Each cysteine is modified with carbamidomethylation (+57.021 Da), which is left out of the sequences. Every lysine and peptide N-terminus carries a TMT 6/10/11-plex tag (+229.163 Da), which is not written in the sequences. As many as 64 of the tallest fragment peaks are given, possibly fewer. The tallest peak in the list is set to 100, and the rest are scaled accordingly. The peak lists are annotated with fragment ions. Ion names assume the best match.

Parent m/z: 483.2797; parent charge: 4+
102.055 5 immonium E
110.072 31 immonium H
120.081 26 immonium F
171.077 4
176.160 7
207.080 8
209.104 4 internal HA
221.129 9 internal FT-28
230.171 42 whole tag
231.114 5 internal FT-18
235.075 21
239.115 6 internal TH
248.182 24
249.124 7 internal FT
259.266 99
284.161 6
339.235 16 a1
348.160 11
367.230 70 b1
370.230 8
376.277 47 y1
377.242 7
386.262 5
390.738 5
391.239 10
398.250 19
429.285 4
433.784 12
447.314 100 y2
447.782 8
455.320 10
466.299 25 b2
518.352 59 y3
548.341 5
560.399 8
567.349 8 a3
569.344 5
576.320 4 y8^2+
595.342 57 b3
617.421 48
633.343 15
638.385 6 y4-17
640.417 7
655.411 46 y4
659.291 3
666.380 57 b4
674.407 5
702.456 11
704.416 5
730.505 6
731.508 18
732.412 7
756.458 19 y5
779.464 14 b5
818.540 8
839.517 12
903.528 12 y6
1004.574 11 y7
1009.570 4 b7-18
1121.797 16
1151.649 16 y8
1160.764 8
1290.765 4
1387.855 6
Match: HVEALFTFTHAAK - almost certain
Calculated mass: 1929.0878 Da; Precursor mass error: +1.0 ppm; Matched intensity: 60%; Protein: Putative glycosyltransferase YtcC (ytcC, O34413); Neutral mass: 1929.090 Da; Order taken from the database: none

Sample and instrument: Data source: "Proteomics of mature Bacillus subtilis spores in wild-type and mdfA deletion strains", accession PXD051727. Origin (species): Bacillus subtilis PY79. Sample details: strain: PY79; material: mature spores; extract: high pH reversed-phase peptide fraction; fraction: 7. The proteins were cleaved with trypsin. What were the spectra measured on? Orbitrap Fusion.